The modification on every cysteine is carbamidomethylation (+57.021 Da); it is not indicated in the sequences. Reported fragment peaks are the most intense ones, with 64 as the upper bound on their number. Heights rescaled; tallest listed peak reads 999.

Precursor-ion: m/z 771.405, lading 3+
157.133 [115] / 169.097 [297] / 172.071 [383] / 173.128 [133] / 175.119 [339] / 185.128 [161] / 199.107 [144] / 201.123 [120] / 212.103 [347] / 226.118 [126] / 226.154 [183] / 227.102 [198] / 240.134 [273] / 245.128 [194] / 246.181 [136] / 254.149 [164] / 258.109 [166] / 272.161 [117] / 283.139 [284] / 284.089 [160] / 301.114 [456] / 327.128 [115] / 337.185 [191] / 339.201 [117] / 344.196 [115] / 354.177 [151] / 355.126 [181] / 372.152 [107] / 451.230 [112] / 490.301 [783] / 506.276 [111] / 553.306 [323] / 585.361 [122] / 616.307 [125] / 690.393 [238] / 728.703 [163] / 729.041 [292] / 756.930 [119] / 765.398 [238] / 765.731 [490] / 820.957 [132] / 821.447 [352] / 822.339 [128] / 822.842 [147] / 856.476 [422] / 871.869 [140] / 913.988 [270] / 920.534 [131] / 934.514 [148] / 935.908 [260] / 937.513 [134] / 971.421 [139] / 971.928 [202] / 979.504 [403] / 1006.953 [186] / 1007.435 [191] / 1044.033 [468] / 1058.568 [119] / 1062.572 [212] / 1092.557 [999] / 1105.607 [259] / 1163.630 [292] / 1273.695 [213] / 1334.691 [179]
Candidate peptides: {"KPEMDAQLVAESIAQQLERR": "90%"}
Elemental formula: C97H166N30O33S
Monoisotopic mass: 2311.1954 Da
Cleavages seen: 8 of 19
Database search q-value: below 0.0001
Source protein: Small ribosomal subunit protein uS3 (rpsC, Q5LW56)
Residues whose order the peaks leave open: L8-R19
Peaks accounted for: 169.097 [b3-H2O^2+] | 175.119 [y1] | 226.154 [b2] | 337.185 [b3-H2O] | 728.703 [y19^3+] | 729.041 [y19^3+ isotope] | 756.930 [y13^2+] | 765.398 [prec-H2O^3+] | 765.731 [prec-NH3^3+] | 820.957 [y14^2+] | 856.476 [y15^2+] | 913.988 [y16^2+] | 979.504 [y17^2+] | 1044.033 [y18^2+] | 1092.557 [y19^2+]
Likely co-fragmented peptide: LASLGVTLPNAPAPAANYVPFVK/3 at m/z 770.77, with 185.128 [b2] | 246.181 [y2] | 272.161 [b3] | 490.301 [y4] | 937.513 [y8] | 1105.607 [y10] | 1273.695 [y12]

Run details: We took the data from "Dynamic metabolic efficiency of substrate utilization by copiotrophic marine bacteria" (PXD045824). Organisms in this study: Alteromonas macleodii and Ruegeria pomeroyi DSS-3. Conditions of this sample: strain: DSS-3; material: cells; medium: acetate. The sample was digested using trypsin. MS used: Orbitrap Fusion.